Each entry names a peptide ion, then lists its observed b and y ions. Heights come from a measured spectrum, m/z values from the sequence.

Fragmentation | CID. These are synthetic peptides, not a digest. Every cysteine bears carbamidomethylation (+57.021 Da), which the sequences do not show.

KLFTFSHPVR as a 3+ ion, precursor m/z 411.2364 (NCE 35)
[175.119,4] y(1)
[186.124,5] y(3)(2+)
[195.131,1] b(3)(2+)
[242.186,3] b(2)
[254.653,6] y(4)(2+)
[274.187,3] y(2)
[298.169,3] y(5)(2+)
[319.189,1] b(5)(2+)
[362.705,3] b(6)(2+)
[371.240,65] y(3)
[389.255,4] b(3)
[422.227,12] y(7)(2+)
[431.235,12] b(7)(2+)
[479.761,2] b(8)(2+)
[490.302,2] b(4)
[495.761,100] y(8)(2+)
[508.299,9] y(4)
[529.295,2] b(9)(2+)
[552.303,93] y(9)(2+)
[595.331,8] y(5)
[637.371,2] b(5)
[724.403,5] b(6)
[742.399,6] y(6)
[843.447,6] y(7)
[861.462,1] b(7)
[958.515,1] b(8)
[990.516,1] y(8)

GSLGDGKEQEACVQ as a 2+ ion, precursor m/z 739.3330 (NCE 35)
[246.145,25] y(2)
[258.145,2] b(3)
[315.166,3] b(4)
[372.680,1] b(8)(2+)
[406.175,30] y(3)
[430.193,8] b(5)
[436.709,1] b(9)(2+)
[477.213,20] y(4)
[487.215,3] b(6)
[496.229,2] y(8)(2+)
[501.230,2] b(10)(2+)
[524.740,1] y(9)(2+)
[582.253,1] y(10)(2+)
[606.255,16] y(5)
[610.764,25] y(11)(2+)
[615.310,18] b(7)
[616.764,25] b(12)(2+)
[666.298,100] b(13)(2+)
[667.306,27] y(12)(2+)
[710.822,1] y(13)(2+)
[744.352,4] b(8)
[863.356,7] y(7)
[872.411,26] b(9)
[991.451,3] y(8)
[1001.453,50] b(10)
[1048.473,22] y(9)
[1072.491,67] b(11)
[1163.500,9] y(10)
[1220.521,7] y(11)
[1232.521,68] b(12)
[1331.590,77] b(13)
[1333.605,3] y(12)

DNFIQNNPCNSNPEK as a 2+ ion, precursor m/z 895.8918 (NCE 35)
[276.155,1] y(2)
[373.208,27] y(3)
[377.146,22] b(3)
[473.208,3] y(8)(2+)
[487.251,9] y(4)
[490.230,17] b(4)
[530.230,1] y(9)(2+)
[574.283,13] y(5)
[587.251,1] y(10)(2+)
[618.288,7] b(5)
[651.281,7] y(11)(2+)
[688.326,8] y(6)
[707.823,20] y(12)(2+)
[732.331,11] b(6)
[781.357,25] y(13)(2+)
[838.378,6] y(14)(2+)
[846.374,30] b(7)
[848.357,7] y(7)
[943.427,1] b(8)
[945.409,100] y(8)
[1059.452,32] y(9)
[1103.458,2] b(9)
[1173.495,36] y(10)
[1217.500,4] b(10)
[1301.554,42] y(11)
[1304.532,7] b(11)
[1414.638,6] y(12)
[1418.575,15] b(12)
[1515.628,1] b(13)
[1561.706,1] y(13)
[1644.671,3] b(14)

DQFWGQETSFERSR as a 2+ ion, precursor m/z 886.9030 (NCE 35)
[262.151,1] y(2)
[391.161,3] b(3)
[418.252,4] y(3)
[441.725,1] y(7)(2+)
[506.246,1] y(8)(2+)
[547.295,1] y(4)
[570.276,1] y(9)(2+)
[577.241,1] b(4)
[598.786,2] y(10)(2+)
[634.262,1] b(5)
[691.826,2] y(11)(2+)
[694.363,1] y(5)
[756.331,1] b(12)(2+)
[762.321,1] b(6)
[765.360,7] y(12)(2+)
[781.395,1] y(6)
[799.847,1] b(13)(2+)
[829.390,100] y(13)(2+)
[882.443,1] y(7)
[891.363,1] b(7)
[992.411,1] b(8)
[1011.485,1] y(8)
[1079.443,1] b(9)
[1139.544,1] y(9)
[1196.565,1] y(10)
[1226.511,1] b(10)
[1355.554,1] b(11)
[1382.645,1] y(11)
[1511.655,1] b(12)
[1529.713,1] y(12)
[1598.687,1] b(13)

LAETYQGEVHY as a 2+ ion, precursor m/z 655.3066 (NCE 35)
[185.128,2] b(2)
[314.171,11] b(3)
[319.140,16] y(2)
[366.669,1] y(6)(2+)
[415.219,14] b(4)
[418.208,18] y(3)
[448.201,4] y(7)(2+)
[498.725,3] y(8)(2+)
[547.251,14] y(4)
[563.246,38] y(9)(2+)
[564.770,24] b(10)(2+)
[578.282,22] b(5)
[598.765,11] y(10)(2+)
[604.273,100] y(5)
[706.341,25] b(6)
[732.331,48] y(6)
[763.362,6] b(7)
[892.405,8] b(8)
[895.394,60] y(7)
[991.473,10] b(9)
[996.442,61] y(8)
[1125.485,40] y(9)
[1128.532,2] b(10)
[1196.522,6] y(10)

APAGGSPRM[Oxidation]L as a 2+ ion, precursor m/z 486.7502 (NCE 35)
[169.097,12] b(2)
[240.134,8] b(3)
[279.137,1] y(2)
[297.156,5] b(4)
[310.165,1] y(5)(2+)
[338.676,1] y(6)(2+)
[347.685,1] b(8)(2+)
[354.177,4] b(5)
[367.187,1] y(7)(2+)
[421.203,6] b(9)(2+)
[435.238,1] y(3)
[441.209,6] b(6)
[451.232,100] y(9)(2+)
[532.291,24] y(4)
[538.262,1] b(7)
[619.323,8] y(5)
[676.345,15] y(6)
[694.363,1] b(8)
[733.366,35] y(7)
[804.403,38] y(8)
[841.398,1] b(9)
[901.456,1] y(9)

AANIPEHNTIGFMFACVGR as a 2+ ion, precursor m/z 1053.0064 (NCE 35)
[331.209,1] y(3)
[370.208,3] b(4)
[467.261,2] b(5)
[491.239,7] y(4)
[522.741,1] y(9)(2+)
[531.272,1] b(10)(2+)
[562.277,10] y(5)
[579.283,3] y(10)(2+)
[596.304,2] b(6)
[629.807,1] y(11)(2+)
[633.317,1] b(12)(2+)
[709.345,17] y(6)
[733.363,10] b(7)
[755.358,21] y(13)(2+)
[772.372,1] b(14)(2+)
[840.385,18] y(7)
[847.406,11] b(8)
[868.406,100] y(15)(2+)
[887.906,2] b(16)(2+)
[924.948,22] y(16)(2+)
[937.440,2] b(17)(2+)
[948.453,13] b(9)
[987.454,10] y(8)
[1017.488,10] y(18)(2+)
[1044.475,97] y(9)
[1061.537,5] b(10)
[1118.559,6] b(11)
[1157.559,16] y(10)
[1258.607,19] y(11)
[1265.627,9] b(12)
[1372.650,28] y(12)
[1396.668,10] b(13)
[1509.709,16] y(13)
[1543.736,4] b(14)
[1614.773,5] b(15)
[1638.752,5] y(14)
[1735.804,51] y(15)
[1774.804,3] b(16)
[1873.872,3] b(17)
[1930.894,1] b(18)

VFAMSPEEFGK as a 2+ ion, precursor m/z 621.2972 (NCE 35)
[204.134,2] y(2)
[247.144,33] b(2)
[305.148,1] y(5)(2+)
[318.181,33] b(3)
[351.203,7] y(3)
[353.674,1] y(6)(2+)
[397.190,1] y(7)(2+)
[449.222,11] b(4)
[462.710,1] y(8)(2+)
[480.245,3] y(4)
[498.229,3] y(9)(2+)
[536.254,9] b(5)
[571.763,12] y(10)(2+)
[609.288,3] y(5)
[633.307,1] b(6)
[706.341,45] y(6)
[762.349,2] b(7)
[793.373,73] y(7)
[891.392,4] b(8)
[924.413,39] y(8)
[995.450,100] y(9)
[1038.460,5] b(9)
[1095.482,2] b(10)
[1142.519,3] y(10)

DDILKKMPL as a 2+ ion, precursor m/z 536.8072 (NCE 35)
[229.155,19] y(2)
[231.061,4] b(2)
[293.166,2] b(5)(2+)
[344.145,4] b(3)
[357.213,3] b(6)(2+)
[360.195,3] y(3)
[365.238,10] y(6)(2+)
[421.780,12] y(7)(2+)
[457.229,43] b(4)
[471.260,100] b(8)(2+)
[479.294,23] y(8)(2+)
[488.290,4] y(4)
[585.324,3] b(5)
[616.385,4] y(5)
[713.419,6] b(6)
[729.469,15] y(6)
[842.553,12] y(7)
[844.460,14] b(7)
[941.512,24] b(8)
[957.580,1] y(8)

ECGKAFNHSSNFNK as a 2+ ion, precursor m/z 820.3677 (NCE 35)
[261.156,8] y(2)
[290.081,3] b(2)
[347.102,4] b(3)
[408.224,10] y(3)
[417.199,8] y(7)(2+)
[474.220,5] y(8)(2+)
[475.197,2] b(4)
[516.222,1] b(9)(2+)
[522.267,9] y(4)
[546.234,5] b(5)
[547.754,8] y(9)(2+)
[609.299,23] y(5)
[647.320,16] y(11)(2+)
[675.831,54] y(12)(2+)
[690.294,8] b(12)(2+)
[693.302,9] b(6)
[696.331,44] y(6)
[747.315,64] b(13)(2+)
[755.846,100] y(13)(2+)
[807.345,6] b(7)
[833.390,14] y(7)
[944.404,19] b(8)
[947.433,52] y(8)
[1031.436,10] b(9)
[1094.501,28] y(9)
[1118.468,8] b(10)
[1165.538,54] y(10)
[1232.511,13] b(11)
[1350.655,8] y(12)
[1379.580,7] b(12)
[1493.623,10] b(13)

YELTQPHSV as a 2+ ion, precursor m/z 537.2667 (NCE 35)
[205.118,1] y(2)
[220.119,1] y(4)(2+)
[284.148,1] y(5)(2+)
[293.113,75] b(2)
[342.177,4] y(3)
[391.214,5] y(7)(2+)
[406.197,22] b(3)
[435.211,1] b(7)(2+)
[439.230,80] y(4)
[455.735,1] y(8)(2+)
[478.727,6] b(8)(2+)
[507.245,17] b(4)
[567.289,17] y(5)
[635.304,42] b(5)
[668.336,44] y(6)
[732.356,1] b(6)
[781.420,100] y(7)
[869.415,2] b(7)
[910.463,4] y(8)
[956.447,1] b(8)